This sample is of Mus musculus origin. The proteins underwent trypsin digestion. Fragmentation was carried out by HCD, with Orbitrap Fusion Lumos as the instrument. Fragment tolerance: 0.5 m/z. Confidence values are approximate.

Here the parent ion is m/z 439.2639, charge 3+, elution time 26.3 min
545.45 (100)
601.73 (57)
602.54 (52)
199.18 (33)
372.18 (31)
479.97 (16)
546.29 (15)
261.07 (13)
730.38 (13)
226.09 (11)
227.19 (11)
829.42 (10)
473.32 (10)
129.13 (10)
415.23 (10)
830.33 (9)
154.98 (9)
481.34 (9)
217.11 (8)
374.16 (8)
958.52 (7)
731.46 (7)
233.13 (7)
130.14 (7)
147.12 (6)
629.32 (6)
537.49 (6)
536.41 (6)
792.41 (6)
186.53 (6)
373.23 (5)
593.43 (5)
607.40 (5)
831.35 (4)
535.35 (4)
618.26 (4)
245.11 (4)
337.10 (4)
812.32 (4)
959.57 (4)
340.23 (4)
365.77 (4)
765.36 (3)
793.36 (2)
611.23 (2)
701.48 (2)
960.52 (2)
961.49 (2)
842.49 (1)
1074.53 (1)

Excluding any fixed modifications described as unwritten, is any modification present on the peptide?
No, none to report.

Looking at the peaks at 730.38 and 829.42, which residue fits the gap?
Delta = 99.04; match: valine (V) (residue mass 99.07).

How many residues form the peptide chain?
The peptide is 11 residues long.

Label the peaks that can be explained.
  129.13 y1-H2O
  147.12 y1
  199.18 a2
  340.23 b3-H2O
  365.77 y6++
  374.16 y3
  415.23 y7++
  473.32 y4
  479.97 y8++
  536.41 y9-H2O++
  545.45 y9++
  601.73 y10++
  730.38 y6
  731.46 y6 isotope
  829.42 y7
  958.52 y8
  959.57 y8 isotope

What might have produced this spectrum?
ILMEVEKVRAK [very strong, 99%]

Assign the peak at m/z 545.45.
Ion: y9++. m/z: 545.45. Corresponds to the last 9 residues (MEVEKVRAK), charge 2+.

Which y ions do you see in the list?
y1, y3, y4, y6, y7, y8, y9 and y10.

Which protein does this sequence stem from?
Putative RNA-binding protein Luc7-like 1 (Luc7l, Q9CYI4), residues 155 to 165.